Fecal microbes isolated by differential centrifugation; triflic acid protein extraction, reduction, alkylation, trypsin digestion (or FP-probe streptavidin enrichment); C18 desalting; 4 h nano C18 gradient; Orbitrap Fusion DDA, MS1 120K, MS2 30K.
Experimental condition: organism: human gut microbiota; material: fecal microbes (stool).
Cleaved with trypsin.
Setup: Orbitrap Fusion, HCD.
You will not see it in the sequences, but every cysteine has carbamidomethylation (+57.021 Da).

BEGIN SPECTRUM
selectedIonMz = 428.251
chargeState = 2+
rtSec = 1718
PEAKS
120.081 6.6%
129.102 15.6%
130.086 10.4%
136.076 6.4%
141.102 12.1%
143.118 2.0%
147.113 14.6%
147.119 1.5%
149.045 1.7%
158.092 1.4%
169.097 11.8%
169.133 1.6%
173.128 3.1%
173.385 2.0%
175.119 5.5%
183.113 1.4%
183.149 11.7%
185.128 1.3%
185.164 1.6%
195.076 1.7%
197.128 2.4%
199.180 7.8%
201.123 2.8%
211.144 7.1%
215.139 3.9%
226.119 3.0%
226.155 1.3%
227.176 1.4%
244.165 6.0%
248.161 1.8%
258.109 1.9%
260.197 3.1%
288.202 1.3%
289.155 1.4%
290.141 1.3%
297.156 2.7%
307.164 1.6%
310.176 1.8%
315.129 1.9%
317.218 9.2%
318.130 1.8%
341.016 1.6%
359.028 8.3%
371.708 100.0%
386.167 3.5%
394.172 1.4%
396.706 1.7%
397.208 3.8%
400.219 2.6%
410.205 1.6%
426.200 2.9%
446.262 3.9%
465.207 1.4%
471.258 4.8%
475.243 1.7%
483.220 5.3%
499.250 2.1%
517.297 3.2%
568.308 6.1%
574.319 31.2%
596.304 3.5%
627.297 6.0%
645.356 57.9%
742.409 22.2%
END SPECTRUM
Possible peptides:
1. LPAGAEGIK, 0.99
Modified residues: none; Molecular formula: C38H66N10O12; Calculated monoisotopic mass: 854.4862 Da; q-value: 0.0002; Observed mass: 854.487 Da; Stretches of unproven order: none
Interpreted peaks:
129.102 y1-H2O
130.086 y1-NH3
141.102 int PA-CO
147.113 y1
169.097 int PA
183.149 a2
211.144 b2
226.119 int PAG
258.109 int GAE
260.197 y2
297.156 int PAGA
315.129 int GAEG
317.218 y3
371.708 y8++
426.200 int PAGAE
446.262 y4
483.220 int PAGAEG
517.297 y5
568.308 a7
574.319 y6
596.304 b7
645.356 y7
742.409 y8